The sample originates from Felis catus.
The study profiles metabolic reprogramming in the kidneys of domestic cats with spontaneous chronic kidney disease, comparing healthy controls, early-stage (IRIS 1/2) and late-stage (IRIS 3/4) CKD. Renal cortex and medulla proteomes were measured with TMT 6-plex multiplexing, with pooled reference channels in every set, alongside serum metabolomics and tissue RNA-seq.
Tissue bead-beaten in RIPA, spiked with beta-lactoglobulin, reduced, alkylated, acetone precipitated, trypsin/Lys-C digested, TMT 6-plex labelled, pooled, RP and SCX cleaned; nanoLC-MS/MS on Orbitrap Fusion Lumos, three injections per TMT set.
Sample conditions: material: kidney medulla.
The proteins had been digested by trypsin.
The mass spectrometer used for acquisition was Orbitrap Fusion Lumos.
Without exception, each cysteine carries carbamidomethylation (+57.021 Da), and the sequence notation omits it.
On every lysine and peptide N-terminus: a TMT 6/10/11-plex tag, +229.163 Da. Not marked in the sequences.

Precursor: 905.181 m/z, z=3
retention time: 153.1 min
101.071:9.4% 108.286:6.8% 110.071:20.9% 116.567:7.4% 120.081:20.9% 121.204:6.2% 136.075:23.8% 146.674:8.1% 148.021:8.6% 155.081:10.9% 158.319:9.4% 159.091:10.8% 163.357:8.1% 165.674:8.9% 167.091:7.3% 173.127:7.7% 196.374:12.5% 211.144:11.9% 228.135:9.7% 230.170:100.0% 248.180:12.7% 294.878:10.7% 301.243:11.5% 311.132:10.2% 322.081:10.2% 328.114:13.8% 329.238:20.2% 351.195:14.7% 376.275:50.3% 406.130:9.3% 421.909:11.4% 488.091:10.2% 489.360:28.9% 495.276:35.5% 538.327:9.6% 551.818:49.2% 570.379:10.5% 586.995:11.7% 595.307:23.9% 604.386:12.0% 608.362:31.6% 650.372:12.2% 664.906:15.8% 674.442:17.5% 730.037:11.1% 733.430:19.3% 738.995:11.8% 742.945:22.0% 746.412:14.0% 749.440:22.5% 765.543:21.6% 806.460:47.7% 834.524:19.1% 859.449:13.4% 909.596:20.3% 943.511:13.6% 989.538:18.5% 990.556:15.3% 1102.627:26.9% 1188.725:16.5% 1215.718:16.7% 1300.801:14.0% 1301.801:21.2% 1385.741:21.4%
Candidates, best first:
  RVPFMELIIPGLDNGVEDLK, fairly high
Mods: only the fixed ones; Matched intensity: 43%; Bond coverage: 8 of 19; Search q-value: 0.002; From protein: Sulfotransferase (LOC101086557, A0ABI7X3L8); Location: 78-97; Observed mass: 2712.521 Da
Fragment ions:
mz,ion
230.170,tag ion
376.275,y1
551.818,b7²⁺
806.460,y13²⁺
495.276,b6²⁺
608.362,b8²⁺
489.360,y2
1102.627,b7
1385.741,y11
120.081,imm(F)
733.430,y4
989.538,b6
1215.718,b8
664.906,b9²⁺
604.386,y3